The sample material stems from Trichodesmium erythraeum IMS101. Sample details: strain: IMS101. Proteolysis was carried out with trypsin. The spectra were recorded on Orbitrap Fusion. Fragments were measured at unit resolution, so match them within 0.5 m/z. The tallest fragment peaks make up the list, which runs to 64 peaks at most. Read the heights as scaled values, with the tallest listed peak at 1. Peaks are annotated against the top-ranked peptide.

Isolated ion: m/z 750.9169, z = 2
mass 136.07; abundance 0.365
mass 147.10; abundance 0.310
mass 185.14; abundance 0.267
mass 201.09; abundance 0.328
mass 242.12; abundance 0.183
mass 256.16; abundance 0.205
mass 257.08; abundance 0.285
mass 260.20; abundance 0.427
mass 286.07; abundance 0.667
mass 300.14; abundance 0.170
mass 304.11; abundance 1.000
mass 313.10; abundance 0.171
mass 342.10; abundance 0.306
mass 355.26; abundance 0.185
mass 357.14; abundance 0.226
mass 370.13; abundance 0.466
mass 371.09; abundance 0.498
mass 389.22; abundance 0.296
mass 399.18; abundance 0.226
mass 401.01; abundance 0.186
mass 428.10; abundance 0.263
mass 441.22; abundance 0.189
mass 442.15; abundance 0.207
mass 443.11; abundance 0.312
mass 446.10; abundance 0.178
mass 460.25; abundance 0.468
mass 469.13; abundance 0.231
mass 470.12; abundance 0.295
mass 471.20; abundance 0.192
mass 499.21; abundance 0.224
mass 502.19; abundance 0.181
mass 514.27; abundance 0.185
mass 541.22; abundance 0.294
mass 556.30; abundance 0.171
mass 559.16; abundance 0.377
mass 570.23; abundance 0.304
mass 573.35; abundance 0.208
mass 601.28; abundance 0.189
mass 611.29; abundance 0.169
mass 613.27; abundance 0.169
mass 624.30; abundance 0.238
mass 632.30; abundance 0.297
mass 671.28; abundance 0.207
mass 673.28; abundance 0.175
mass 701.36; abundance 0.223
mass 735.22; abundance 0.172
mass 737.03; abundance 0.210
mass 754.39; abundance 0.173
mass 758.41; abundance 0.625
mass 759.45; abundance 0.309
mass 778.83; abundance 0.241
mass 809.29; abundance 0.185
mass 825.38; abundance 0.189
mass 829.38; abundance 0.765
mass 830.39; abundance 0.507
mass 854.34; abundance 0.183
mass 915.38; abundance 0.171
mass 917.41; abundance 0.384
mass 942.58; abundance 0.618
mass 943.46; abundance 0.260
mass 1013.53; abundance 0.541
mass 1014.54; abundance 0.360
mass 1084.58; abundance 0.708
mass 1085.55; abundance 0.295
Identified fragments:
y1	147.10
y2	260.20
y3	389.22
y4	460.25
y5	573.35
y6	701.36
y7	758.41
y8	829.38
y9	942.58
y10	1013.53
y11	1084.58
b3	304.11
b6	559.16
y2-H2O	242.12
y5-NH3	556.30
b3-H2O	286.07
b4-H2O	399.18
b5-H2O	470.12
b6-H2O	541.22
y7 isotope	759.45
y8 isotope	830.39
y9 isotope	943.46
y10 isotope	1014.54
y11 isotope	1085.55
Peptide: TSDIAALAGQIAEIK
How sure: secure
Modified residues: none
Mass error: -0.2 ppm
Protein: Two component transcriptional regulator, LuxR family (Tery_4491, Q10W97)
Organism: Trichodesmium erythraeum